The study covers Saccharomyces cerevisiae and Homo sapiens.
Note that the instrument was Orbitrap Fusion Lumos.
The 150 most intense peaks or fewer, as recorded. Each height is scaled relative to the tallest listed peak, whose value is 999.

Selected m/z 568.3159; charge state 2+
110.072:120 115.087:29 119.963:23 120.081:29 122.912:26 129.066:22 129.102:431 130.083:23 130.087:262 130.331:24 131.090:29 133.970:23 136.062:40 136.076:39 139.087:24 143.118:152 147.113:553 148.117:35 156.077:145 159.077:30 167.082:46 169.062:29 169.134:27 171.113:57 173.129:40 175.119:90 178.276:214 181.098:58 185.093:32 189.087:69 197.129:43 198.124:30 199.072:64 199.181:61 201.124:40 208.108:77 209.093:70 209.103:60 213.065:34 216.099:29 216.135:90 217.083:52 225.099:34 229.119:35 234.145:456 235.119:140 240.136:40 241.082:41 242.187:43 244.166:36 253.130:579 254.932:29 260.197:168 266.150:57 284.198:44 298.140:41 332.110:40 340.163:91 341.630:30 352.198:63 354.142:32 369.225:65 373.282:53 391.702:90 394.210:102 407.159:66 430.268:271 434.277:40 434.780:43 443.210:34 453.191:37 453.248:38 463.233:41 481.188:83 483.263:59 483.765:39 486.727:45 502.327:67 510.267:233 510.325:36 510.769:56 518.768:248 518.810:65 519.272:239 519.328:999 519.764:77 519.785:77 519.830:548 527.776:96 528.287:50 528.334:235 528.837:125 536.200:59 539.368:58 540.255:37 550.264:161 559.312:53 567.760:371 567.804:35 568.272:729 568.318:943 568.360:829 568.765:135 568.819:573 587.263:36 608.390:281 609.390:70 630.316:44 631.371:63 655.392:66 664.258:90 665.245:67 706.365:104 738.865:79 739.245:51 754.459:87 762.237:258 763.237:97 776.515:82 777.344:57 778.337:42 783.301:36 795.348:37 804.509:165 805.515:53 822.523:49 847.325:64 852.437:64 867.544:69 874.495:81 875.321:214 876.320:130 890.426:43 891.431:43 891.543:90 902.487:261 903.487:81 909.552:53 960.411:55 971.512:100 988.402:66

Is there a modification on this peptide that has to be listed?
Yes. The peptide carries the following: phosphorylation on S6.

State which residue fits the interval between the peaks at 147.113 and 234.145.
Gap 87.032: serine (S), residue mass 87.032.

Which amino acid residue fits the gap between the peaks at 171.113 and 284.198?
The gap comes to 113.085. The residue that fits is leucine or isoleucine (L/I), residue mass 113.084.

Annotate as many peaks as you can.
147.113 y1 +K, 234.145 y2 +S, 430.268 y4 +PV, 852.437 y7 +VRS[+79.9663], 483.263 y8²⁺ +L, 171.113 b2 +GL, 284.198 b3 +L, 539.368 b5 +VR, 706.365 b6 +S[+79.9663], 902.487 b8 +PV, 129.102 y1-H2O, 130.087 y1-NH3, 216.135 y2-H2O, 655.392 y6-H3PO4, 754.459 y7-H3PO4, 867.544 y8-H3PO4, 434.277 y8-H3PO4²⁺, 608.390 b6-H3PO4, 804.509 b8-H3PO4, 891.543 b9-H3PO4, 971.512 b9-H2O, 143.118 a2, 874.495 a8, 519.328 precursor-H3PO4²⁺, 559.312 precursor-H2O²⁺, 568.318 precursor²⁺, 131.090 y1-NH3+i, 148.117 y1+i, 434.780 y8-H3PO4²⁺+i, 483.765 y8²⁺+i, 519.830 precursor-H3PO4²⁺+i, 568.819 precursor²⁺+i, 609.390 b6-H3PO4+i, 805.515 b8-H3PO4+i, 903.487 b8+i

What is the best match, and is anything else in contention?
GLLVRS[+79.9663]PVSK - confident, 99%